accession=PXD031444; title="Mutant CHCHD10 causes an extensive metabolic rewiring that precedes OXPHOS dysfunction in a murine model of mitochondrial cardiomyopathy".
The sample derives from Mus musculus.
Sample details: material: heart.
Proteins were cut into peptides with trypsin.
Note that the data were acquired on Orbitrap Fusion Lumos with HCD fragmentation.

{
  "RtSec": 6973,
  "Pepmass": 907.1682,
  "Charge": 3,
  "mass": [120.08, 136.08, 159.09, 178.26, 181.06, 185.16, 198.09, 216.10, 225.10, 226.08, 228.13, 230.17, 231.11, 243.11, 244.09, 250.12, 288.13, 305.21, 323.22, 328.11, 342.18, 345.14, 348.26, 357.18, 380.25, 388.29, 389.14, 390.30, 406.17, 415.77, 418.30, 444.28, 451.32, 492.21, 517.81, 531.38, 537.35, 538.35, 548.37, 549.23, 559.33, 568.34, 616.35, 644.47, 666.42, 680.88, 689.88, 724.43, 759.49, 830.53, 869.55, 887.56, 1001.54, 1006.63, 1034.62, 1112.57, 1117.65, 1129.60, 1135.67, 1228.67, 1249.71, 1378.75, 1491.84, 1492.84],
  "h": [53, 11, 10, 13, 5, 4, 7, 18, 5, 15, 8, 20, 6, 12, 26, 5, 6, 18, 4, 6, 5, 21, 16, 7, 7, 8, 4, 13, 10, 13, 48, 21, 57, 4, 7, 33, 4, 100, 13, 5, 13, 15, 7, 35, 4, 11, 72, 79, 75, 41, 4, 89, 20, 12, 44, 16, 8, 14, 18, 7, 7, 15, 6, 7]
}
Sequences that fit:
* (tmtpro)-ILLDAGFTNELVQNYWSK(tmtpro)	confident, 99%
Chemical formula: C114[13C]14H197N25[15N]4O35 | Intensity explained: 77% | Protein: Voltage-dependent calcium channel subunit alpha-2/delta-1 (Cacna2d1, O08532) | Location: 705-722 | Protein's organism: Mus musculus | Measured neutral mass: 2718.483 Da | Order not shown by the fragments: N14-Y15
Fragment annotation: y1 451.32 | y2 538.35 | y3 724.43 | y5 1001.54 | y6 1129.60 | y7 1228.67 | b1 418.30 | b2 531.38 | b3 644.47 | b4 759.49 | b5 830.53 | b6 887.56 | b7 1034.62 | b8 1135.67 | b9 1249.71 | b10 1378.75 | b11 1491.84 | y6-NH3 1112.57 | b6-H2O 869.55 | b8-H2O 1117.65 | a1 390.30 | a7 1006.63 | internal TN-H2O 198.09 | internal TN 216.10 | internal NE-H2O 226.08 | internal VQ 228.13 | internal QN 243.11 | internal NE 244.09 | internal VQN 342.18 | internal TNE 345.14 | internal NEL 357.18 | internal QNY 406.17 | internal FTNE 492.21 | imm(F) 120.08 | imm(Y) 136.08 | imm(W) 159.09 | whole tag 305.21 | b11+i 1492.84